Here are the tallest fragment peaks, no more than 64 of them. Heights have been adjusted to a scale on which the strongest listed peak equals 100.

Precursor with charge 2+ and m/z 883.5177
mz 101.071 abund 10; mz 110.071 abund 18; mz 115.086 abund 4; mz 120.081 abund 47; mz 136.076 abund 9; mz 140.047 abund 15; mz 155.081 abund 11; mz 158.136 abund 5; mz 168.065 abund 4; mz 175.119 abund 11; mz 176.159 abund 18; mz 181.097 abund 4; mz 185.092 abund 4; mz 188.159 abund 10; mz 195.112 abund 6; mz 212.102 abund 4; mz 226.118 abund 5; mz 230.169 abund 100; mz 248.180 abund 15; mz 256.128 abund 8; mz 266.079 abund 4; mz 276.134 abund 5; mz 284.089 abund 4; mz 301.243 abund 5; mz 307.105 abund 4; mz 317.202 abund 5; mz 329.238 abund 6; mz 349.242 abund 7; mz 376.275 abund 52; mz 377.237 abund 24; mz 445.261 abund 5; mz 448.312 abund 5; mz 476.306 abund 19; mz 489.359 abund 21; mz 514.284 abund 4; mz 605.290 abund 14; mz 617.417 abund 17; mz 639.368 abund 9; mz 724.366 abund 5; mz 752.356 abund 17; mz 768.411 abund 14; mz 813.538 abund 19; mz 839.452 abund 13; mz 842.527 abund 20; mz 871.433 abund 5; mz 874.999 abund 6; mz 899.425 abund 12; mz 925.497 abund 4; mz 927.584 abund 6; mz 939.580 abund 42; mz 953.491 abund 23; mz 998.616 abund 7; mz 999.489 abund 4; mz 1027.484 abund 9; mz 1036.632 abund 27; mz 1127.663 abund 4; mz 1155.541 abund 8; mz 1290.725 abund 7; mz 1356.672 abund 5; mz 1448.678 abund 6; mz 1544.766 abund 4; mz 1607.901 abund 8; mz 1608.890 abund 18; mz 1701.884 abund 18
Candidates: {"(tmt)-FVYEANPVQLK(tmt)": "firm, 99%"}
Chemical formula: C78[13C]8H134N16[15N]2O21
Precursor error: +1.6 ppm
Backbone bonds with an ion: 9 of 10
Protein match: Fibrillar collagen NC1 domain-containing protein (NEMVEDRAFT_v1g240903, A7RV65)
Species: Nematostella vectensis
Peptide ends: one end was not made by the enzyme
Residues whose order the peaks leave open: P7-V8
Labelled peaks:
- 101.07: immonium Q
- 120.08: immonium F
- 136.08: immonium Y
- 230.17: tag ion
- 349.24: a1
- 376.28: y1
- 377.24: b1
- 448.31: a2
- 476.31: b2
- 489.36: y2
- 617.42: y3
- 639.37: b3
- 768.41: b4
- 813.54: y5
- 839.45: b5
- 875.00: precursor-NH3++
- 925.50: a6
- 927.58: y6
- 953.49: b6
- 998.62: y7
- 1127.66: y8
- 1290.73: y9

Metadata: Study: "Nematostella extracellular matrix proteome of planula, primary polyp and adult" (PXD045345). Biological source: Nematostella vectensis. Proteins were digested with trypsin. Acquired on Q Exactive.